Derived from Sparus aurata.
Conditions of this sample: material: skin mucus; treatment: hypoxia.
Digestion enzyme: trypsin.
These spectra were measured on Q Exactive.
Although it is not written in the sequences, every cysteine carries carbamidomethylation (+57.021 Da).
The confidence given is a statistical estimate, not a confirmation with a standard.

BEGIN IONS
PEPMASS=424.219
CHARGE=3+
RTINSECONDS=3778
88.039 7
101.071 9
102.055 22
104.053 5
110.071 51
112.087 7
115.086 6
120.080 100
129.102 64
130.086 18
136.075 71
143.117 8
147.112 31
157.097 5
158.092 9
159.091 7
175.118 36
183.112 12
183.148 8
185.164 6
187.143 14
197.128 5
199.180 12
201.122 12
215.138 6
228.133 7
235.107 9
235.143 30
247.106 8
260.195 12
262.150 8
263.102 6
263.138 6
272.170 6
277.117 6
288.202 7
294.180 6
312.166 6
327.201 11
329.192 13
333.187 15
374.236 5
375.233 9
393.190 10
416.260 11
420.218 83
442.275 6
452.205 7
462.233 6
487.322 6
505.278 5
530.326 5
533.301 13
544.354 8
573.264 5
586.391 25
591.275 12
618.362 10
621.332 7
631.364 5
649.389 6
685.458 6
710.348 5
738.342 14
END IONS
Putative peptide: KADFEFISGTR, probability 0.99
Formula: C57H87N15O18
Matched intensity: 36%
Bonds covered: 6 of 10
From protein: 3'-phosphoadenosine 5'-phosphosulfate synthase 2a (PAPSS2, A0A671WQR6)
Taxon: Sparus aurata
Fragment annotation: 88.039 (immonium D) | 102.055 (immonium E) | 112.087 (immonium R-NH3) | 120.080 (immonium F) | 158.092 (y1-NH3) | 175.118 (y1) | 183.112 (b2-NH3) | 333.187 (y3) | 420.218 (y4) | 462.233 (b4) | 533.301 (y5) | 573.264 (b5-H2O) | 591.275 (b5) | 710.348 (a6) | 738.342 (b6)